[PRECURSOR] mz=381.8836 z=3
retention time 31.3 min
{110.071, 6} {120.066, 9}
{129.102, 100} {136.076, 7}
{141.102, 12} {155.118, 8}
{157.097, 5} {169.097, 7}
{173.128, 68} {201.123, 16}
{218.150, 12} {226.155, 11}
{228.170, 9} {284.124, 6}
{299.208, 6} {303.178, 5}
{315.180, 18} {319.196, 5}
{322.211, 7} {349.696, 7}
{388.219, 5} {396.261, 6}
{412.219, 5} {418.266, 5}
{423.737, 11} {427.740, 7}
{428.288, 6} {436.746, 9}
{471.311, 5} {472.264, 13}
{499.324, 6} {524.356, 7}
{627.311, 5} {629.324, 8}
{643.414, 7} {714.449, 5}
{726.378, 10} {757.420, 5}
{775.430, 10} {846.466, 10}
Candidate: LSPADKTNVKA
Confidence: 0.90
Alternatives: none
Chemical formula: C49H86N14O17
Calculated mass: 1142.6295 Da
Matched intensity: 41%
Backbone bonds with an ion: 4 of 10
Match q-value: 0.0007
Protein: Hemoglobin subunit alpha (HBA1, P69905)
Location: 3-13
Organism: Homo sapiens
Measured neutral mass: 1142.629 Da
Identified fragments:
{110.071, 6}[unassigned] {120.066, 9}[unassigned]
{129.102, 100}[unassigned] {136.076, 7}[unassigned]
{141.102, 12}[unassigned] {155.118, 8}[unassigned]
{157.097, 5}[unassigned] {169.097, 7}[unassigned]
{173.128, 68}[a(2)] {201.123, 16}[b(2)]
{218.150, 12}[y(2)] {226.155, 11}[unassigned]
{228.170, 9}[unassigned] {284.124, 6}[internal-PAD]
{299.208, 6}[y(3)-H2O] {303.178, 5}[unassigned]
{315.180, 18}[y(9) 3+] {319.196, 5}[unassigned]
{322.211, 7}[unassigned] {349.696, 7}[unassigned]
{388.219, 5}[y(7) 2+] {396.261, 6}[unassigned]
{412.219, 5}[internal-PADK] {418.266, 5}[unassigned]
{423.737, 11}[y(8) 2+] {427.740, 7}[unassigned]
{428.288, 6}[unassigned] {436.746, 9}[unassigned]
{471.311, 5}[unassigned] {472.264, 13}[y(9) 2+]
{499.324, 6}[unassigned] {524.356, 7}[unassigned]
{627.311, 5}[internal-PADKTN] {629.324, 8}[unassigned]
{643.414, 7}[unassigned] {714.449, 5}[unassigned]
{726.378, 10}[unassigned] {757.420, 5}[y(7)-H2O]
{775.430, 10}[y(7)] {846.466, 10}[y(8)]
Probable second peptide in the scan: SLKVAPKVKAT (3+), giving y(1) (120.066), y(3) (319.196), y(4) (418.266), b(4) (428.288), b(5) (499.324), y(6) (643.414), y(7) (714.449)

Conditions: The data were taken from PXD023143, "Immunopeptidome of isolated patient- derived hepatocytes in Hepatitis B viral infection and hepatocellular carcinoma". Source organism: Homo sapiens. Sample conditions: extract: HLA-I bound peptides (immunoprecipitation). Protease treatment was omitted before the peptides were measured. Spectra from Orbitrap Fusion Lumos, fragmentation method HCD.